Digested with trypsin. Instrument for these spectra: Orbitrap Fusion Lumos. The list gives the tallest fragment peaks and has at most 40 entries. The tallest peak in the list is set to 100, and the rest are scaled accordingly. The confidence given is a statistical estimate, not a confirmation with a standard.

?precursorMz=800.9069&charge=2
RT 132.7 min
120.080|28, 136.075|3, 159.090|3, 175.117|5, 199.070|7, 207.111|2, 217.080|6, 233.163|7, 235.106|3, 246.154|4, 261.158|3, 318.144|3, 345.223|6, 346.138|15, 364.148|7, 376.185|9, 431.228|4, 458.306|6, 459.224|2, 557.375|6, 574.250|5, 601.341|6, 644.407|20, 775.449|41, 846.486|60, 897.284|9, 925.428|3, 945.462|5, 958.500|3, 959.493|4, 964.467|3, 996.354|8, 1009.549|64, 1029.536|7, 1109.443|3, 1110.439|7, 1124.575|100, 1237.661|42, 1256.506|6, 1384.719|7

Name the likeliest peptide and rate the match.
ESFLDYAMSVIVAR
Estimated probability: 99%
Also possible: none in contention

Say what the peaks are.
175.117 -> y1 | 246.154 -> y2 | 345.223 -> y3 | 458.306 -> y4 | 557.375 -> y5 | 644.407 -> y6 | 775.449 -> y7 | 846.486 -> y8 | 1009.549 -> y9 | 1124.575 -> y10 | 1237.661 -> y11 | 1384.719 -> y12 | 217.080 -> b2 | 364.148 -> b3 | 199.070 -> b2-H2O | 346.138 -> b3-H2O | 459.224 -> b4-H2O | 574.250 -> b5-H2O | 207.111 -> internal SF-CO | 233.163 -> internal FL-CO | 235.106 -> internal SF | 261.158 -> internal FL | 376.185 -> internal FLD | 431.228 -> internal MSVI | 120.080 -> imm. F | 136.075 -> imm. Y

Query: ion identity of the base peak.
The signal at m/z 1124.575 corresponds to y10, namely the last 10 residues (DYAMSVIVAR), charge 1+.